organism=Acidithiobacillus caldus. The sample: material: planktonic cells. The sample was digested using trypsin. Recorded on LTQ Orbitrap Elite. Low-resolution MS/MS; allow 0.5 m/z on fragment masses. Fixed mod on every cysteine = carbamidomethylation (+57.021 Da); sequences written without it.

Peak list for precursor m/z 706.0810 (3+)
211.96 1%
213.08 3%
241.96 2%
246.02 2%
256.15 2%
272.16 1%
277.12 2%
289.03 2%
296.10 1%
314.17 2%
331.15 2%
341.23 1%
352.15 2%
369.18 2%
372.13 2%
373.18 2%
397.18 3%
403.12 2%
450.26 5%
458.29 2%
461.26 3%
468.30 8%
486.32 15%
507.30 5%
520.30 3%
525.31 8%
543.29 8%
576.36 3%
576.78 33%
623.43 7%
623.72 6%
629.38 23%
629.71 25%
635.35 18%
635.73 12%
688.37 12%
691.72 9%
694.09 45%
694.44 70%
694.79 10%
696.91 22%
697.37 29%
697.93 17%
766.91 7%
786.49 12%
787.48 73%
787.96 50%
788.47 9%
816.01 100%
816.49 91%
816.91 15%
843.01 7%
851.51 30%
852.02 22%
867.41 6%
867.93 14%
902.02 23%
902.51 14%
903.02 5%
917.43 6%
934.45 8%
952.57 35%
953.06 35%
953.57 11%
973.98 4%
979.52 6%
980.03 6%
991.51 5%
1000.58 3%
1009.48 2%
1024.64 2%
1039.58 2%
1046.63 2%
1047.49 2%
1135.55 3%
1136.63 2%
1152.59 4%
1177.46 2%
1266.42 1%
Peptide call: VLTTAGPAPAWVLASRPALPK
Confidence in the match: 0.90
Close rivals: n/a
Theoretical neutral mass: 2115.2204 Da
Precursor mass error: +0.3 ppm
Bonds covered: 7 of 20
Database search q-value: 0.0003
Organism: Acidithiobacillus caldus
Observed mass: 2115.221 Da
Residues whose order the peaks leave open: V1-L2, P7-V12, L13-R16, P17-K21
Identified fragments:
mz,ion
213.08,b2
397.18,b4-H2O
458.29,a5
468.30,b5-H2O
486.32,b5
507.30,y5-H2O
525.31,y5
543.29,b6
635.35,y19^3+
694.44,y13-H2O^2+ or b8-NH3
787.48,y15^2+
816.01,y16^2+
851.51,y17^2+
902.02,y18^2+
952.57,y9